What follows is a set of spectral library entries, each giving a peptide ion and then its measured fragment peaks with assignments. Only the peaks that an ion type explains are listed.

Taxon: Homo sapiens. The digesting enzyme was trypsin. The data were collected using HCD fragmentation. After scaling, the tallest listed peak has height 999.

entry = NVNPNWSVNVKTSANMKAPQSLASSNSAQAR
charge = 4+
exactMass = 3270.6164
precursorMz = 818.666
|| mass/charge || Abundance || ion ||
|| 141.103 || 96 || int. AP-28 ||
|| 169.098 || 136 || int. AP ||
|| 186.124 || 999 || a2 ||
|| 197.093 || 83 || b2-17 ||
|| 212.104 || 168 || int. NP ||
|| 214.119 || 766 || b2 ||
|| 226.119 || 46 || int. PQ ||
|| 311.136 || 71 || b3-17 ||
|| 328.163 || 236 || b3 ||
|| 398.184 || 62 || int. PNW ||
|| 445.253 || 45 || y4 ||
|| 485.220 || 45 || int. PNWS ||
|| 532.283 || 69 || y5 ||
|| 646.333 || 74 || y6 ||
|| 658.834 || 227 || y13^2 ||
|| 694.353 || 83 || y14^2 ||
|| 733.365 || 103 || y7 ||
|| 758.394 || 55 || y15^2 ||
|| 814.915 || 191 || y16-18^2 ||
|| 820.393 || 340 || y8 ||
|| 849.770 || 72 || y25^3 ||
|| 850.104 || 134 || y25^3+i ||
|| 871.937 || 77 || y17-18^2 ||
|| 872.438 || 97 || y17-17^2 ||
|| 891.430 || 293 || y9 ||
|| 911.806 || 91 || y26^3 ||
|| 949.807 || 71 || y27^3 ||
|| 982.173 || 619 || y28^3 ||
|| 1004.516 || 88 || y10 ||
|| 1010.507 || 94 || y20^2 ||
|| 1020.187 || 392 || y29^3 ||
|| 1020.514 || 823 || y29^3+i ||
|| 1074.547 || 112 || y21^2 ||
|| 1091.544 || 165 || y11 ||
|| 1181.098 || 45 || y23^2 ||
|| 1274.163 || 63 || y25^2 ||
|| 1274.660 || 130 || y25^2+i ||
|| 1316.660 || 505 || y13 ||
|| 1387.699 || 153 || y14 ||
END
Confidence: 99%